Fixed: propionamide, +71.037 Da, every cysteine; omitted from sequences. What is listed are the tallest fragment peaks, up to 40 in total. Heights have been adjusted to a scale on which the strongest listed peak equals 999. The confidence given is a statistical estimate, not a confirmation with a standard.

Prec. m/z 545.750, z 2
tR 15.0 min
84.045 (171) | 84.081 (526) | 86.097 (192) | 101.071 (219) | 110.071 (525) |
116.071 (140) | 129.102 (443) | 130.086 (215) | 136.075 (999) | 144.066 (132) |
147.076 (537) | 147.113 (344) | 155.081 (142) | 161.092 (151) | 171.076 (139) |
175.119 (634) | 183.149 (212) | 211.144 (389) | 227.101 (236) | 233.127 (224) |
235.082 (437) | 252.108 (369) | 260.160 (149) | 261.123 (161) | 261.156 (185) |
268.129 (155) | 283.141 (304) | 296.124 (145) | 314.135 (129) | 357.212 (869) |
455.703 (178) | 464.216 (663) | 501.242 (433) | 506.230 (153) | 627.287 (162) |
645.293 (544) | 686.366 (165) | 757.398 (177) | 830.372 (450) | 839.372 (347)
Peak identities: 175.119 y1, 501.242 y5, 645.293 y7, 830.372 y9, 464.216 y10++, 261.123 b2, 627.287 y7-H2O, 455.703 y10-NH3++, 233.127 a2, 283.141 internal PGQ, 84.045 imm Q-NH3, 101.071 imm Q, 136.075 imm Y
Putative peptide: YPGQGSPGGN(deam)R
Confidence: highly likely, 95%
Other contenders: n/a
PTMs: deamidation on N10
Elemental formula: C45H67N15O17
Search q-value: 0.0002
Measured neutral mass: 1089.485 Da
Stretches of unproven order: G3-Q4, G5-S6, P7-N10

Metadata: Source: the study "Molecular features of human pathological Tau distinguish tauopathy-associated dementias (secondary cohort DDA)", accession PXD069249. Sample: Homo sapiens. Brain homogenised, sarkosyl-insoluble fraction isolated, FASP digestion with trypsin, C18 desalting; nanoLC (120 min gradient, C18) on Q Exactive, label-free DDA with HCD. Conditions of this sample: material: brain tissue, Brodmann area 39; extract: sarkosyl-insoluble fraction; clinical group: corticobasal degeneration. Proteolysis was carried out with trypsin. MS/MS on Q Exactive HF, fragmentation by HCD.